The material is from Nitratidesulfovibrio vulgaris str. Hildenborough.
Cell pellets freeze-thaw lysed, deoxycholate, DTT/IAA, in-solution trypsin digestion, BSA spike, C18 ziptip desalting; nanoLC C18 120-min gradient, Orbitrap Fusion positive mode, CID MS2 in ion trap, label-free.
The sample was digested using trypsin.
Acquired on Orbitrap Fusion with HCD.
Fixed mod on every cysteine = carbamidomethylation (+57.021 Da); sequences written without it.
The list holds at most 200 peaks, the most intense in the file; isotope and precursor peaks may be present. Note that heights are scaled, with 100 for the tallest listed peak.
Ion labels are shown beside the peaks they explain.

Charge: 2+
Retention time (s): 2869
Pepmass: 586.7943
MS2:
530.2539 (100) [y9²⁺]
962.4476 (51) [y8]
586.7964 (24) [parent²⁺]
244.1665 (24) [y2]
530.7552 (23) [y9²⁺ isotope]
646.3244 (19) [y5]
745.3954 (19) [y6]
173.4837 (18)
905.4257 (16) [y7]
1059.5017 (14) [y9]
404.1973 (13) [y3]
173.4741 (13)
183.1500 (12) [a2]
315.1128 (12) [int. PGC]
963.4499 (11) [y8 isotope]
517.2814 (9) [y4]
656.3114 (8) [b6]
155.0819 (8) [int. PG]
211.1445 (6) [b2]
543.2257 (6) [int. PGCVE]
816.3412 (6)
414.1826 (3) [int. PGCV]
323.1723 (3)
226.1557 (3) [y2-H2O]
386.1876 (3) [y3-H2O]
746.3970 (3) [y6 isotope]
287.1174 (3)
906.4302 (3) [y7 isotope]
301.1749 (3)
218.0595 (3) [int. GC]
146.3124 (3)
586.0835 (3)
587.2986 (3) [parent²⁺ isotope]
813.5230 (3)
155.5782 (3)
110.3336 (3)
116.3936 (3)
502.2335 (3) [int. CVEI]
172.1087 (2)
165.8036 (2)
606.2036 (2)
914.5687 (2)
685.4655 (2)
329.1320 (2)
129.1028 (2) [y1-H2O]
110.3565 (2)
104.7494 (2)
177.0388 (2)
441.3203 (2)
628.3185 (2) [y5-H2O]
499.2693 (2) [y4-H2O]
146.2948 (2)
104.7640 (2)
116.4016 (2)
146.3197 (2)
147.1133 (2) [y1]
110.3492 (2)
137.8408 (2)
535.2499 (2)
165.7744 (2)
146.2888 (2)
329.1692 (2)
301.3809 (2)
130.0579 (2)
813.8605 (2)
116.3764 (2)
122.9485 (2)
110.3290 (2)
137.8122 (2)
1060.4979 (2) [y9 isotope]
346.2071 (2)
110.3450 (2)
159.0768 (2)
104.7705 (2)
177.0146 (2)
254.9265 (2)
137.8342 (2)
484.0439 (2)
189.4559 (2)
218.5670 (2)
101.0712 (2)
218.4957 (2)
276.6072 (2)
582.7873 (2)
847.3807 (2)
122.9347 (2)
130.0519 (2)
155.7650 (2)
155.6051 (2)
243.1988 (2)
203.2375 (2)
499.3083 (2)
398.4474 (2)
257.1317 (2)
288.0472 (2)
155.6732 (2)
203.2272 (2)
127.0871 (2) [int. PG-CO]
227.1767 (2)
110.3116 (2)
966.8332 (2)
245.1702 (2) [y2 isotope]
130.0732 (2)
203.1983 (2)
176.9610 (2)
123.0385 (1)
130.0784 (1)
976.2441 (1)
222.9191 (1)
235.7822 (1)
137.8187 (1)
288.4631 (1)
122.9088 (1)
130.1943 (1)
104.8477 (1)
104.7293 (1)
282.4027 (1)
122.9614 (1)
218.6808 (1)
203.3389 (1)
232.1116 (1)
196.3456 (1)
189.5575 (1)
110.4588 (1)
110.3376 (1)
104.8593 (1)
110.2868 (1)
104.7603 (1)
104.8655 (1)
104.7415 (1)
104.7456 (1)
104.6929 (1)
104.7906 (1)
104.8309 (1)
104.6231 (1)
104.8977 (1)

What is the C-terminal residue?
K, that is, lysine.

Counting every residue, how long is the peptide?
The peptide has 10 residues.

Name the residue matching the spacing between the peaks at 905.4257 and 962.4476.
The step is 57.0219; glycine (G) has residue mass 57.0215 and matches it.

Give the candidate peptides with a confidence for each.
- LPGCVEICPK (prob. 0.99)

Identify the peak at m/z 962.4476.
m/z 962.4476, ion y8, the last 8 residues (GCVEICPK), charge 1+.

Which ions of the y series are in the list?
y1, y2, y3, y4, y5, y6, y7, y8 and y9.

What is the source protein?
Protein DVU_0535 (DVU_0535, P33389), residues 184 to 193.

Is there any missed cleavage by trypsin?
It has none.